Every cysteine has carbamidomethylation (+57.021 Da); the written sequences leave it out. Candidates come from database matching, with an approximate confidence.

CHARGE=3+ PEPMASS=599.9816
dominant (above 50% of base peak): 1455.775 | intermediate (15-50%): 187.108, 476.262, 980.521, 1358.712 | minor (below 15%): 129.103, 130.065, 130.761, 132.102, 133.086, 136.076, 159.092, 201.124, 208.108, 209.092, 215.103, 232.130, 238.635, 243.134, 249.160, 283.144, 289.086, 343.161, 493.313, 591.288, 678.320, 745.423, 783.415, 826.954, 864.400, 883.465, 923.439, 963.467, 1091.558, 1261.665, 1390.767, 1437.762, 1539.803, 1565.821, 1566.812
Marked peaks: y4 at 476.26 | y4²⁺ at 238.64 | y5 +D at 591.29 | y6 +S at 678.32 | y7 +W at 864.40 | y8 +V at 963.47 | y9 +K at 1091.56 | y11 +GL at 1261.67 | y12 +P at 1358.71 | y13 +P at 1455.78 | b2 +DV at 215.10 | b3 +Q at 343.16 | y13-H2O at 1437.76 | y14-H2O at 1565.82 | y14-H2O²⁺ at 783.42 | a2 at 187.11 | int. PPGLK at 493.31 | W immonium at 159.09 | y14-H2O iso1 at 1566.81
Sequence: DVQPPGLKVWSDPFGR
How sure: secure, 99%
Lower-ranked matches: none found
Modified residues: none | Monoisotopic mass: 1796.9210 Da | Mass error: +1.1 ppm | Matched intensity: 76% | Bonds covered: 10 of 15 | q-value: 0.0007

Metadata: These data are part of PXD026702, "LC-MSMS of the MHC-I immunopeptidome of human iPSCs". organism=Homo sapiens. Recorded for this sample: strain: Fibro-iPSC; material: cells; treatment: untreated; extract: MHC class I immunoprecipitation (W6/32). The peptides were not produced by a protease digestion step. Note that the instrument was Q Exactive HF.